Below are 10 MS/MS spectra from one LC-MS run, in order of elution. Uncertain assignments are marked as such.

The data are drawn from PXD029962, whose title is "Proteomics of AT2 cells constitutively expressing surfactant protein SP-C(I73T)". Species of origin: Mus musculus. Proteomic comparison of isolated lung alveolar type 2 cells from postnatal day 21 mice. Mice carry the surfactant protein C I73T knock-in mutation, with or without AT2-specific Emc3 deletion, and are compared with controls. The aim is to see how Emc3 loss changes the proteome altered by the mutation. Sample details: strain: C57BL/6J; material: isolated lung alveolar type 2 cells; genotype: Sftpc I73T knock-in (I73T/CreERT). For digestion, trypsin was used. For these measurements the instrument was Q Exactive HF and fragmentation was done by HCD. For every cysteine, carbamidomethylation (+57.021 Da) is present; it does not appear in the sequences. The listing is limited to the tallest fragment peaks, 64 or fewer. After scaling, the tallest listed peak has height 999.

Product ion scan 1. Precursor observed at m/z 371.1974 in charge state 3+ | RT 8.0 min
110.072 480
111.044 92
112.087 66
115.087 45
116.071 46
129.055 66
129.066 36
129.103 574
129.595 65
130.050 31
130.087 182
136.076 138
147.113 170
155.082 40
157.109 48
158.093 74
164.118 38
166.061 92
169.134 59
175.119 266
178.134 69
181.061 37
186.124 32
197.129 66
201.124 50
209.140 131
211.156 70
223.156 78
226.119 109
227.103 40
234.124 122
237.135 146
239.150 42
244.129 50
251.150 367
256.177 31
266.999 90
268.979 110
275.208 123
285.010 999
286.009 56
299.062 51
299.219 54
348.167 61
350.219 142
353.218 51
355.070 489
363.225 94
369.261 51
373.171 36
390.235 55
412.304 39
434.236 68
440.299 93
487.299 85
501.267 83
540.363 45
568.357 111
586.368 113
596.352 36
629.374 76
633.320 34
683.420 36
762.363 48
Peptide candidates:
1. LHVENEDKK: 99%
Chemical formula: C47H78N14O17
Organism: Mus musculus
Peak annotations:
110.072 480 imm. H
111.044 92 unassigned
112.087 66 unassigned
115.087 45 unassigned
116.071 46 unassigned
129.055 66 unassigned
129.066 36 unassigned
129.103 574 y1-H2O
129.595 65 y2-NH3^2
130.050 31 unassigned
130.087 182 y1-NH3
136.076 138 unassigned
147.113 170 y1
155.082 40 unassigned
157.109 48 unassigned
158.093 74 unassigned
164.118 38 unassigned
166.061 92 unassigned
169.134 59 unassigned
175.119 266 unassigned
178.134 69 unassigned
181.061 37 unassigned
186.124 32 unassigned
197.129 66 unassigned
201.124 50 unassigned
209.140 131 unassigned
211.156 70 unassigned
223.156 78 a2
226.119 109 unassigned
227.103 40 unassigned
234.124 122 unassigned
237.135 146 unassigned
239.150 42 unassigned
244.129 50 unassigned
251.150 367 b2
256.177 31 unassigned
266.999 90 unassigned
268.979 110 unassigned
275.208 123 y2
285.010 999 unassigned
286.009 56 unassigned
299.062 51 unassigned
299.219 54 unassigned
348.167 61 unassigned
350.219 142 b3
353.218 51 unassigned
355.070 489 unassigned
363.225 94 unassigned
369.261 51 unassigned
373.171 36 y6-NH3^2
390.235 55 y3
412.304 39 unassigned
434.236 68 unassigned
440.299 93 unassigned
487.299 85 unassigned
501.267 83 y4-H2O
540.363 45 unassigned
568.357 111 unassigned
586.368 113 unassigned
596.352 36 unassigned
629.374 76 unassigned
633.320 34 y5
683.420 36 unassigned
762.363 48 y6

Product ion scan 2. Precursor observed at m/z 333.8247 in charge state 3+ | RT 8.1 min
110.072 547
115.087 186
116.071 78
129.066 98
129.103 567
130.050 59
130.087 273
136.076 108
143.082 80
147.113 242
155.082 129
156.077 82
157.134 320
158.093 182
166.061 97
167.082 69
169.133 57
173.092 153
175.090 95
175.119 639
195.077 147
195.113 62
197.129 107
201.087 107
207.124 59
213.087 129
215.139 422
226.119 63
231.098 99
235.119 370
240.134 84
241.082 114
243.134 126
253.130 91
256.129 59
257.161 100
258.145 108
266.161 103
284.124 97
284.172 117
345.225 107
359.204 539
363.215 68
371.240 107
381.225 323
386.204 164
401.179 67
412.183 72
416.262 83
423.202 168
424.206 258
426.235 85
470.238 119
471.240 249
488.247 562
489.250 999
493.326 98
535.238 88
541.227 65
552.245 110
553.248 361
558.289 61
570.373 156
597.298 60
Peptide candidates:
1. MAAETDPHK: 90%
Chemical formula: C41H66N12O15S
Organism: Mus musculus
Peak annotations:
110.072 547 imm. H
115.087 186 unassigned
116.071 78 unassigned
129.066 98 unassigned
129.103 567 y1-H2O
130.050 59 unassigned
130.087 273 y1-NH3
136.076 108 unassigned
143.082 80 unassigned
147.113 242 y1
155.082 129 unassigned
156.077 82 unassigned
157.134 320 unassigned
158.093 182 unassigned
166.061 97 unassigned
167.082 69 unassigned
169.133 57 unassigned
173.092 153 unassigned
175.090 95 a2
175.119 639 unassigned
195.077 147 unassigned
195.113 62 unassigned
197.129 107 unassigned
201.087 107 unassigned
207.124 59 unassigned
213.087 129 unassigned
215.139 422 unassigned
226.119 63 unassigned
231.098 99 unassigned
235.119 370 unassigned
240.134 84 unassigned
241.082 114 unassigned
243.134 126 unassigned
253.130 91 unassigned
256.129 59 unassigned
257.161 100 unassigned
258.145 108 unassigned
266.161 103 y2-H2O
284.124 97 unassigned
284.172 117 y2
345.225 107 unassigned
359.204 539 unassigned
363.215 68 y3-H2O
371.240 107 unassigned
381.225 323 y3
386.204 164 unassigned
401.179 67 unassigned
412.183 72 unassigned
416.262 83 unassigned
423.202 168 unassigned
424.206 258 unassigned
426.235 85 unassigned
470.238 119 unassigned
471.240 249 unassigned
488.247 562 unassigned
489.250 999 unassigned
493.326 98 unassigned
535.238 88 unassigned
541.227 65 unassigned
552.245 110 unassigned
553.248 361 unassigned
558.289 61 unassigned
570.373 156 unassigned
597.298 60 y5

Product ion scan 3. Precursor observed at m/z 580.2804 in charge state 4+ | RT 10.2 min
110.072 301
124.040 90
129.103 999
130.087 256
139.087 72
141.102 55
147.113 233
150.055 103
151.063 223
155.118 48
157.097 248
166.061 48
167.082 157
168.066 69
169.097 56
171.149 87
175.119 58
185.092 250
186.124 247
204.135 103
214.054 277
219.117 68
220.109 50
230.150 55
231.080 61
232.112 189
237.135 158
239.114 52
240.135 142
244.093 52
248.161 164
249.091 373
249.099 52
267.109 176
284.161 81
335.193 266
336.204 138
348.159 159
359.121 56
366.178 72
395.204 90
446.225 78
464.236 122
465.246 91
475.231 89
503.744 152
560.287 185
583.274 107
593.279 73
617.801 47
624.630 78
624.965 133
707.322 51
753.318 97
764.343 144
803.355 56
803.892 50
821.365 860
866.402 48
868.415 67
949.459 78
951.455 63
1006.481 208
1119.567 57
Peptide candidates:
1. TM[+15.9949]VVHEKQDDLGKGGNEESTK: 99%
Chemical formula: C94H156N28O38S
Organism: Mus musculus
Peak annotations:
110.072 301 imm. H
124.040 90 unassigned
129.103 999 y1-H2O
130.087 256 y1-NH3
139.087 72 unassigned
141.102 55 unassigned
147.113 233 y1
150.055 103 unassigned
151.063 223 unassigned
155.118 48 unassigned
157.097 248 unassigned
166.061 48 unassigned
167.082 157 unassigned
168.066 69 unassigned
169.097 56 unassigned
171.149 87 unassigned
175.119 58 unassigned
185.092 250 b2-CH4SO
186.124 247 GK internal
204.135 103 unassigned
214.054 277 unassigned
219.117 68 unassigned
220.109 50 unassigned
230.150 55 y2-H2O
231.080 61 b2-H2O
232.112 189 unassigned
237.135 158 VH internal
239.114 52 HE-CO internal
240.135 142 unassigned
244.093 52 QD internal
248.161 164 y2
249.091 373 b2
249.099 52 HE-H2O internal
267.109 176 HE internal
284.161 81 b3-CH4SO
335.193 266 y3
336.204 138 VVH internal
348.159 159 b3
359.121 56 QDD internal
366.178 72 VHE internal
395.204 90 HEK internal
446.225 78 y4-H2O
464.236 122 y4
465.246 91 VVHE internal
475.231 89 y9^2
503.744 152 y10^2
560.287 185 y11^2
583.274 107 unassigned
593.279 73 y5
617.801 47 y12^2
624.630 78 y17^3
624.965 133 y17^3+i
707.322 51 y6
753.318 97 unassigned
764.343 144 y7
803.355 56 y8-H2O
803.892 50 unassigned
821.365 860 y8
866.402 48 unassigned
868.415 67 unassigned
949.459 78 y9
951.455 63 unassigned
1006.481 208 y10
1119.567 57 y11

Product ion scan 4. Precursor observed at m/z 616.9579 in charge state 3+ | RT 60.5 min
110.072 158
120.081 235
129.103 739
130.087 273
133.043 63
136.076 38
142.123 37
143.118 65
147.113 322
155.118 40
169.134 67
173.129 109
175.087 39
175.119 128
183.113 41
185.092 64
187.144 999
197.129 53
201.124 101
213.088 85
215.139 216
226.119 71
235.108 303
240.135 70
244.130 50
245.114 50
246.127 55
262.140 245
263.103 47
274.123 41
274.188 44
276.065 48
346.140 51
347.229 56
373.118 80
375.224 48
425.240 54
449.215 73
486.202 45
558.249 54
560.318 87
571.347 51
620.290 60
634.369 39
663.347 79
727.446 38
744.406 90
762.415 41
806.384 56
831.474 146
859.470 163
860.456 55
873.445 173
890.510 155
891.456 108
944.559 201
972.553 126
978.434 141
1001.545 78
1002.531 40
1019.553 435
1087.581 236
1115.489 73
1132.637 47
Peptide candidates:
1. DFTVSALHGDMDQKER: 90%
Chemical formula: C77H121N23O28S
Organism: Mus musculus
Peak annotations:
110.072 158 imm. H
120.081 235 imm. F
129.103 739 unassigned
130.087 273 unassigned
133.043 63 unassigned
136.076 38 unassigned
142.123 37 unassigned
143.118 65 unassigned
147.113 322 unassigned
155.118 40 unassigned
169.134 67 unassigned
173.129 109 unassigned
175.087 39 unassigned
175.119 128 y1
183.113 41 unassigned
185.092 64 unassigned
187.144 999 unassigned
197.129 53 unassigned
201.124 101 unassigned
213.088 85 unassigned
215.139 216 unassigned
226.119 71 unassigned
235.108 303 a2
240.135 70 unassigned
244.130 50 unassigned
245.114 50 unassigned
246.127 55 unassigned
262.140 245 unassigned
263.103 47 b2
274.123 41 unassigned
274.188 44 unassigned
276.065 48 unassigned
346.140 51 b3-H2O
347.229 56 unassigned
373.118 80 unassigned
375.224 48 unassigned
425.240 54 unassigned
449.215 73 unassigned
486.202 45 unassigned
558.249 54 y9^2
560.318 87 y4
571.347 51 unassigned
620.290 60 unassigned
634.369 39 unassigned
663.347 79 unassigned
727.446 38 unassigned
744.406 90 unassigned
762.415 41 unassigned
806.384 56 y6
831.474 146 unassigned
859.470 163 unassigned
860.456 55 unassigned
873.445 173 unassigned
890.510 155 unassigned
891.456 108 unassigned
944.559 201 unassigned
972.553 126 unassigned
978.434 141 y8
1001.545 78 unassigned
1002.531 40 unassigned
1019.553 435 unassigned
1087.581 236 unassigned
1115.489 73 y9
1132.637 47 unassigned

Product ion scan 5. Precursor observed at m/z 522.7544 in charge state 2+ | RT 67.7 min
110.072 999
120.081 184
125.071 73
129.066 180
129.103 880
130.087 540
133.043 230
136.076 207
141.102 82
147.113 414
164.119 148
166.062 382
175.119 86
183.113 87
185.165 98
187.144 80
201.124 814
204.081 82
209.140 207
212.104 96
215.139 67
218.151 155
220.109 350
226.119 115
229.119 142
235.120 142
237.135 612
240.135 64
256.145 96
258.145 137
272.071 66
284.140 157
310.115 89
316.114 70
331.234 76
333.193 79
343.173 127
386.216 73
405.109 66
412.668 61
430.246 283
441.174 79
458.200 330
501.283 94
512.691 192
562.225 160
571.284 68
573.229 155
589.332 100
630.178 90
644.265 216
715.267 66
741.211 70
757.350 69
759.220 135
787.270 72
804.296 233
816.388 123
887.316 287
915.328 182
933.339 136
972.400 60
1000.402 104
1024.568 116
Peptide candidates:
1. DLAEDAPWK: 99%
Chemical formula: C47H69N11O16
Peak annotations:
110.072 999 unassigned
120.081 184 unassigned
125.071 73 unassigned
129.066 180 unassigned
129.103 880 y1-H2O
130.087 540 y1-NH3
133.043 230 unassigned
136.076 207 unassigned
141.102 82 unassigned
147.113 414 y1
164.119 148 unassigned
166.062 382 unassigned
175.119 86 unassigned
183.113 87 unassigned
185.165 98 unassigned
187.144 80 unassigned
201.124 814 a2
204.081 82 unassigned
209.140 207 unassigned
212.104 96 unassigned
215.139 67 unassigned
218.151 155 unassigned
220.109 350 unassigned
226.119 115 unassigned
229.119 142 b2
235.120 142 unassigned
237.135 612 unassigned
240.135 64 unassigned
256.145 96 unassigned
258.145 137 unassigned
272.071 66 unassigned
284.140 157 unassigned
310.115 89 unassigned
316.114 70 AED internal
331.234 76 unassigned
333.193 79 y2
343.173 127 unassigned
386.216 73 unassigned
405.109 66 unassigned
412.668 61 unassigned
430.246 283 y3
441.174 79 unassigned
458.200 330 unassigned
501.283 94 y4
512.691 192 unassigned
562.225 160 unassigned
571.284 68 unassigned
573.229 155 unassigned
589.332 100 unassigned
630.178 90 unassigned
644.265 216 unassigned
715.267 66 unassigned
741.211 70 unassigned
757.350 69 unassigned
759.220 135 unassigned
787.270 72 unassigned
804.296 233 unassigned
816.388 123 y7
887.316 287 unassigned
915.328 182 unassigned
933.339 136 unassigned
972.400 60 unassigned
1000.402 104 unassigned
1024.568 116 unassigned

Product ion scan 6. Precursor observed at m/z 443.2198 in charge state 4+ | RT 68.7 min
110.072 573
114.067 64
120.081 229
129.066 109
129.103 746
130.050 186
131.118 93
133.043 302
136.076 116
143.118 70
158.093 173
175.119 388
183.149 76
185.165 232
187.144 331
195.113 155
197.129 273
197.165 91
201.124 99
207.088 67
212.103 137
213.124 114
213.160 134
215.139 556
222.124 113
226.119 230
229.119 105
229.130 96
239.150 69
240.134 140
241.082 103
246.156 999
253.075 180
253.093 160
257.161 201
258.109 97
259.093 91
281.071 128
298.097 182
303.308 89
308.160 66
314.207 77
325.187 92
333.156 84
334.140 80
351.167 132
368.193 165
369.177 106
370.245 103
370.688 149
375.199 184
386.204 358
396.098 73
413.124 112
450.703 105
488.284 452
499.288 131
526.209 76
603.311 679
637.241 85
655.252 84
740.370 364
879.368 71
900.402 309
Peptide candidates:
1. KQELEEICHDLEAR: 99%
Chemical formula: C73H120N22O27S
Organism: Mus musculus
Peak annotations:
110.072 573 imm. H
114.067 64 unassigned
120.081 229 unassigned
129.066 109 unassigned
129.103 746 unassigned
130.050 186 unassigned
131.118 93 unassigned
133.043 302 imm. C(cam)
136.076 116 unassigned
143.118 70 unassigned
158.093 173 y1-NH3
175.119 388 y1
183.149 76 unassigned
185.165 232 unassigned
187.144 331 unassigned
195.113 155 unassigned
197.129 273 unassigned
197.165 91 unassigned
201.124 99 DL-CO internal
207.088 67 unassigned
212.103 137 unassigned
213.124 114 unassigned
213.160 134 unassigned
215.139 556 unassigned
222.124 113 unassigned
226.119 230 unassigned
229.119 105 DL internal
229.130 96 y2-NH3
239.150 69 b2-H2O
240.134 140 b2-NH3
241.082 103 EE-H2O internal
246.156 999 y2
253.075 180 unassigned
253.093 160 HD internal
257.161 201 b2
258.109 97 QE internal
259.093 91 EE internal
281.071 128 unassigned
298.097 182 CH internal
303.308 89 unassigned
308.160 66 unassigned
314.207 77 unassigned
325.187 92 unassigned
333.156 84 unassigned
334.140 80 unassigned
351.167 132 unassigned
368.193 165 b3-H2O
369.177 106 b3-NH3
370.245 103 unassigned
370.688 149 y6^2
375.199 184 y3
386.204 358 b3
396.098 73 unassigned
413.124 112 CHD internal
450.703 105 y7^2
488.284 452 y4
499.288 131 b4
526.209 76 ICHD internal
603.311 679 y5
637.241 85 unassigned
655.252 84 unassigned
740.370 364 y6
879.368 71 unassigned
900.402 309 y7

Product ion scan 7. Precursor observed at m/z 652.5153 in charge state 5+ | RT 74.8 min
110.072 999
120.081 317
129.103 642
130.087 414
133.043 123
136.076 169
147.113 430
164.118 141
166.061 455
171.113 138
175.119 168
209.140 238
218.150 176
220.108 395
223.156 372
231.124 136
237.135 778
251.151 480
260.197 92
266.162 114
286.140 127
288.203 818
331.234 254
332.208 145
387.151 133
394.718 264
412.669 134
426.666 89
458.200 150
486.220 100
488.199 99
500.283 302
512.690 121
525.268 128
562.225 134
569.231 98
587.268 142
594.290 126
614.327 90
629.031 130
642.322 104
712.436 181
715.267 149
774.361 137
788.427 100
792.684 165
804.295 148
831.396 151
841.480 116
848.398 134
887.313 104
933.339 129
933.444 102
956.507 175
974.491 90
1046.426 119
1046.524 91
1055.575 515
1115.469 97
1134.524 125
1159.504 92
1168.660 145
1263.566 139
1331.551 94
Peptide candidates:
1. TPSSDVLVFDYTKHPSKPDPSGECNPDLR: 90%
Chemical formula: C141H216N38O49S
Organism: Mus musculus
Peak annotations:
110.072 999 imm. H
120.081 317 imm. F
129.103 642 unassigned
130.087 414 unassigned
133.043 123 imm. C(cam)
136.076 169 imm. Y
147.113 430 unassigned
164.118 141 unassigned
166.061 455 unassigned
171.113 138 a2
175.119 168 y1
209.140 238 unassigned
218.150 176 unassigned
220.108 395 unassigned
223.156 372 unassigned
231.124 136 unassigned
237.135 778 unassigned
251.151 480 unassigned
260.197 92 unassigned
266.162 114 unassigned
286.140 127 b3
288.203 818 y2
331.234 254 unassigned
332.208 145 unassigned
387.151 133 PSSD internal
394.718 264 unassigned
412.669 134 unassigned
426.666 89 unassigned
458.200 150 unassigned
486.220 100 PSSDV internal
488.199 99 b5
500.283 302 y4
512.690 121 unassigned
525.268 128 PSKPD internal
562.225 134 unassigned
569.231 98 unassigned
587.268 142 b6
594.290 126 unassigned
614.327 90 y5
629.031 130 unassigned
642.322 104 unassigned
712.436 181 unassigned
715.267 149 unassigned
774.361 137 y6
788.427 100 unassigned
792.684 165 unassigned
804.295 148 unassigned
831.396 151 unassigned
841.480 116 unassigned
848.398 134 unassigned
887.313 104 unassigned
933.339 129 unassigned
933.444 102 unassigned
956.507 175 unassigned
974.491 90 unassigned
1046.426 119 unassigned
1046.524 91 unassigned
1055.575 515 unassigned
1115.469 97 unassigned
1134.524 125 unassigned
1159.504 92 unassigned
1168.660 145 unassigned
1263.566 139 unassigned
1331.551 94 unassigned
Likely also present: HLVDEPQNLIK, 2+, precursor 653.36. Ions: y1 147.113, b2 251.151, y2 260.197, b5 594.290, y6 712.436, y7 841.480, b8 933.444, y8 956.507, b9 1046.524, y9 1055.575, y10 1168.660

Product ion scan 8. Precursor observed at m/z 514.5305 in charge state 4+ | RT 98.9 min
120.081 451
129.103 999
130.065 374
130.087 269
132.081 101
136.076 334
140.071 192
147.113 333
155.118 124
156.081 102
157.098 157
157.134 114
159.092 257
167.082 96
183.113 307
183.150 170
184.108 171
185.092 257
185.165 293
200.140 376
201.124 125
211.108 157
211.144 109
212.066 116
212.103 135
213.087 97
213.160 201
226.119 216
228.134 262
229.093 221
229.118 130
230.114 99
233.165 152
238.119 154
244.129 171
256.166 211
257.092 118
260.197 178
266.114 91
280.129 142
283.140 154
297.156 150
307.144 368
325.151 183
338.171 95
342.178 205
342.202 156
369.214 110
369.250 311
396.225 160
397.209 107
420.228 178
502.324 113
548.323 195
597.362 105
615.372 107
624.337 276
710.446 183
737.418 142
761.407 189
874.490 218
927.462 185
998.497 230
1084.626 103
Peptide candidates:
1. LNNLVLFDKATYDKLCK: 99%
Chemical formula: C93H151N23O27S
Organism: Mus musculus
Peak annotations:
120.081 451 imm. F
129.103 999 y1-H2O
130.065 374 unassigned
130.087 269 y1-NH3
132.081 101 unassigned
136.076 334 imm. Y
140.071 192 unassigned
147.113 333 y1
155.118 124 unassigned
156.081 102 unassigned
157.098 157 unassigned
157.134 114 unassigned
159.092 257 unassigned
167.082 96 unassigned
183.113 307 unassigned
183.150 170 unassigned
184.108 171 unassigned
185.092 257 unassigned
185.165 293 unassigned
200.140 376 a2
201.124 125 unassigned
211.108 157 b2-NH3
211.144 109 unassigned
212.066 116 unassigned
212.103 135 unassigned
213.087 97 unassigned
213.160 201 unassigned
226.119 216 unassigned
228.134 262 b2
229.093 221 unassigned
229.118 130 unassigned
230.114 99 unassigned
233.165 152 unassigned
238.119 154 unassigned
244.129 171 unassigned
256.166 211 unassigned
257.092 118 unassigned
260.197 178 unassigned
266.114 91 unassigned
280.129 142 unassigned
283.140 154 unassigned
297.156 150 unassigned
307.144 368 y2
325.151 183 b3-NH3
338.171 95 unassigned
342.178 205 b3
342.202 156 unassigned
369.214 110 unassigned
369.250 311 unassigned
396.225 160 unassigned
397.209 107 unassigned
420.228 178 y3
502.324 113 unassigned
548.323 195 y4
597.362 105 unassigned
615.372 107 unassigned
624.337 276 unassigned
710.446 183 unassigned
737.418 142 unassigned
761.407 189 unassigned
874.490 218 unassigned
927.462 185 y7
998.497 230 y8
1084.626 103 unassigned

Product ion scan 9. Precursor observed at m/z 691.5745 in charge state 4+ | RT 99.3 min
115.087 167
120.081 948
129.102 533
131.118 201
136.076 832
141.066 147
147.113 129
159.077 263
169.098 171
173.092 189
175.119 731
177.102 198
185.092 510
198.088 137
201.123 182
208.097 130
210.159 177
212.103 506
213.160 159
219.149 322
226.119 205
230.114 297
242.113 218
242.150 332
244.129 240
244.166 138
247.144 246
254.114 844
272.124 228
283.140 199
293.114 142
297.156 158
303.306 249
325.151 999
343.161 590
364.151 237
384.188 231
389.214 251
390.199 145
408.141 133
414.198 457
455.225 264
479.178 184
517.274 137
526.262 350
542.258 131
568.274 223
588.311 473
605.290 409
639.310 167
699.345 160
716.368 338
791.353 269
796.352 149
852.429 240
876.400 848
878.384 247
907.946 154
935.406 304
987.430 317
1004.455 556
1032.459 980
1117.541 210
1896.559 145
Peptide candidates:
1. [+42.0106]-AASAAATAAASAATAASAASGSPGSGEGSAGGEK: 90%
Chemical formula: C109H179N35O49
Organism: Mus musculus
Peak annotations:
115.087 167 unassigned
120.081 948 unassigned
129.102 533 y1-H2O
131.118 201 unassigned
136.076 832 unassigned
141.066 147 unassigned
147.113 129 y1
159.077 263 unassigned
169.098 171 unassigned
173.092 189 unassigned
175.119 731 unassigned
177.102 198 unassigned
185.092 510 b2
198.088 137 unassigned
201.123 182 unassigned
208.097 130 unassigned
210.159 177 unassigned
212.103 506 ASA-H2O internal
213.160 159 unassigned
219.149 322 unassigned
226.119 205 unassigned
230.114 297 ASA internal
242.113 218 GSP internal
242.150 332 unassigned
244.129 240 a3
244.166 138 unassigned
247.144 246 unassigned
254.114 844 b3-H2O
272.124 228 b3
283.140 199 unassigned
293.114 142 unassigned
297.156 158 unassigned
303.306 249 unassigned
325.151 999 b4-H2O
343.161 590 b4
364.151 237 unassigned
384.188 231 unassigned
389.214 251 unassigned
390.199 145 y4
408.141 133 unassigned
414.198 457 b5
455.225 264 unassigned
479.178 184 unassigned
517.274 137 unassigned
526.262 350 unassigned
542.258 131 unassigned
568.274 223 b7-H2O
588.311 473 unassigned
605.290 409 y7
639.310 167 b8-H2O
699.345 160 unassigned
716.368 338 unassigned
791.353 269 y9
796.352 149 unassigned
852.429 240 unassigned
876.400 848 unassigned
878.384 247 y10
907.946 154 unassigned
935.406 304 y11
987.430 317 unassigned
1004.455 556 unassigned
1032.459 980 y12
1117.541 210 unassigned
1896.559 145 unassigned

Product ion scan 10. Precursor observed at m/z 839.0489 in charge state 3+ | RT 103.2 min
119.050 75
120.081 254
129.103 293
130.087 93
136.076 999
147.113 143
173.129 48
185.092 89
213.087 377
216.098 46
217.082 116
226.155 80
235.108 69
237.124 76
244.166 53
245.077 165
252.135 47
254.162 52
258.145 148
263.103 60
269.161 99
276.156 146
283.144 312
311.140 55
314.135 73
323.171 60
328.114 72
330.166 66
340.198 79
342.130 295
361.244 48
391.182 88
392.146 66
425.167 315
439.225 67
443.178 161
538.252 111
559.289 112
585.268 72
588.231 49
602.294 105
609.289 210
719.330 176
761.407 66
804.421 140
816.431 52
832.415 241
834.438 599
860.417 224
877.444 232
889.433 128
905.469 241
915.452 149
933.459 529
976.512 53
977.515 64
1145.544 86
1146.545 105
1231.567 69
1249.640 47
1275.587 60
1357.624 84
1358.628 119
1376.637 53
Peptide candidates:
1. YFDEISQDTGKYCFGVEDTLK: 80%
2. other: 20%
Peak annotations:
119.050 75 unassigned
120.081 254 imm. F
129.103 293 y1-H2O
130.087 93 y1-NH3
136.076 999 imm. Y
147.113 143 y1
173.129 48 unassigned
185.092 89 unassigned
213.087 377 unassigned
216.098 46 unassigned
217.082 116 unassigned
226.155 80 unassigned
235.108 69 unassigned
237.124 76 unassigned
244.166 53 unassigned
245.077 165 unassigned
252.135 47 unassigned
254.162 52 unassigned
258.145 148 unassigned
263.103 60 unassigned
269.161 99 unassigned
276.156 146 unassigned
283.144 312 a2
311.140 55 b2
314.135 73 unassigned
323.171 60 unassigned
328.114 72 unassigned
330.166 66 EIS internal
340.198 79 unassigned
342.130 295 unassigned
361.244 48 y3
391.182 88 unassigned
392.146 66 FDE internal
425.167 315 unassigned
439.225 67 unassigned
443.178 161 unassigned
538.252 111 unassigned
559.289 112 unassigned
585.268 72 unassigned
588.231 49 unassigned
602.294 105 unassigned
609.289 210 unassigned
719.330 176 unassigned
761.407 66 y7
804.421 140 unassigned
816.431 52 unassigned
832.415 241 unassigned
834.438 599 unassigned
860.417 224 unassigned
877.444 232 unassigned
889.433 128 unassigned
905.469 241 unassigned
915.452 149 unassigned
933.459 529 unassigned
976.512 53 unassigned
977.515 64 unassigned
1145.544 86 unassigned
1146.545 105 unassigned
1231.567 69 y10
1249.640 47 unassigned
1275.587 60 unassigned
1357.624 84 unassigned
1358.628 119 unassigned
1376.637 53 unassigned